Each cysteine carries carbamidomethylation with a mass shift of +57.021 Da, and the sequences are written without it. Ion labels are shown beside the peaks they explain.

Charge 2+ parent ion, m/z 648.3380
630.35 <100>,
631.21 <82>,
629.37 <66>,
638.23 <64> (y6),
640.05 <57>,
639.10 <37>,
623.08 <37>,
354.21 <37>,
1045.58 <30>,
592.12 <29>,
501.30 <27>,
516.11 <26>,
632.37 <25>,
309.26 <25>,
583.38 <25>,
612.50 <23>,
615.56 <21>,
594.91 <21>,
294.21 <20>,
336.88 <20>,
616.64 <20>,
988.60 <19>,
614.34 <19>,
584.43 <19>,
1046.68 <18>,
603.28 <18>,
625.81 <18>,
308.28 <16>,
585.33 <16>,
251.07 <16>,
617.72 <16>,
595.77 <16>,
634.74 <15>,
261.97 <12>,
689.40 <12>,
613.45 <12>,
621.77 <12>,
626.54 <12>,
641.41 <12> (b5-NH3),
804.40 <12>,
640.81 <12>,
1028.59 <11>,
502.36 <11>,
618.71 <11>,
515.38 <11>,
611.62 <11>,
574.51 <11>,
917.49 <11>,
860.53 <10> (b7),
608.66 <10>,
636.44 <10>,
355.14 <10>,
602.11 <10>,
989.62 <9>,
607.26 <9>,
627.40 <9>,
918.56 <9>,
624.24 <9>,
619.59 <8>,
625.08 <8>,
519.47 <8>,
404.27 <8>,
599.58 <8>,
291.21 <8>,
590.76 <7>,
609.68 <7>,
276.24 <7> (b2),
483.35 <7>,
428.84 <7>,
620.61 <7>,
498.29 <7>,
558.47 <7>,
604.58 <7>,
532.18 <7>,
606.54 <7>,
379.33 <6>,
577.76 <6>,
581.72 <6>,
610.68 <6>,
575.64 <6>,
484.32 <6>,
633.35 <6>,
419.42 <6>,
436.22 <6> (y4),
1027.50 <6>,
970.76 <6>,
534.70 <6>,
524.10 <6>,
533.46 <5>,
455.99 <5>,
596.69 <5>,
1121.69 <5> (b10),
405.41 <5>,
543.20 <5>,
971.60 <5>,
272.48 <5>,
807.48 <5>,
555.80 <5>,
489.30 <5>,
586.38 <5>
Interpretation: FQILRDSSSSR, likely
Neutral mass: 1294.661 Da

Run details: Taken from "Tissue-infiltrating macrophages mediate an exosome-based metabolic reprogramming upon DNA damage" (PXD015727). The sample was prepared from Mus musculus. Conditions of this sample: run type: fraction series; material: bone marrow-derived macrophage conditioned medium; medium: serum-free medium; time: 24 hours culture; extract: SDS-PAGE gel slices, in-gel trypsin digest. Protease: trypsin. Which instrument? LTQ Orbitrap. Fragments were measured at unit resolution, so match them within 0.5 m/z.